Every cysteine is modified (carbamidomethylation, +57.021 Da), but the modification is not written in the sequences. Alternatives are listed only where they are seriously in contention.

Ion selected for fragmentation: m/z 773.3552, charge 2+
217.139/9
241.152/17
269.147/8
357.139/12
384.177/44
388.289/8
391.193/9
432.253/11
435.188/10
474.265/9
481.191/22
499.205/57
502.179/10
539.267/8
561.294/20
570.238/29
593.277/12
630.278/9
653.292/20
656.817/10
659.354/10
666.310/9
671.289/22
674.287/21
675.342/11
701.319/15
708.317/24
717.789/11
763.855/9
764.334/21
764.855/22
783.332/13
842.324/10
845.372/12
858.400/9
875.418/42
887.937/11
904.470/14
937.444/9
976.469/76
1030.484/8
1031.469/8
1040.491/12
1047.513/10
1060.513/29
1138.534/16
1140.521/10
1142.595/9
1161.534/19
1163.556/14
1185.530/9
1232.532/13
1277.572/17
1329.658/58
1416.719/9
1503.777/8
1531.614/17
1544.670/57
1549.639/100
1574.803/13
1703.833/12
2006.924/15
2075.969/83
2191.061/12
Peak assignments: 432.253 y4, 561.294 y5 +E, 675.342 y6 +N, 875.418 y8 +EA, 976.469 y9 +T, 1047.513 y10 +A, 1277.572 y12 +DD, 269.147 b2 +[Delta:H(2)C(2)]-EL, 384.177 b3 +D, 499.205 b4 +D, 570.238 b5 +A, 671.289 b6 +T, 858.400 y8-17, 1030.484 y10-17, 630.278 y12-18(2+), 481.191 b4-18, 241.152 a2, 764.855 prec-17(2+)
Ranking:
1. [Delta:H(2)C(2)]-ELDDATEANEGLSR, probability 90%
Calculated monoisotopic mass: 1544.6954 Da; Precursor mass error: +0.3 ppm; Backbone bonds with an ion: 8 of 13; Stretches of unproven order: E1-L2, E7-A8, G11-R14

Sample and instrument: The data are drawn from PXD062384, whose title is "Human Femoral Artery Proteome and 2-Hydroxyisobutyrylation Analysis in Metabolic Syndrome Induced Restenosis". In terms of species, the sample is from Homo sapiens. Enzymatic digestion was performed using trypsin. These spectra were measured on timsTOF Pro. Multiply charged fragments may be listed at their singly charged m/z, since the data were charge-deconvoluted.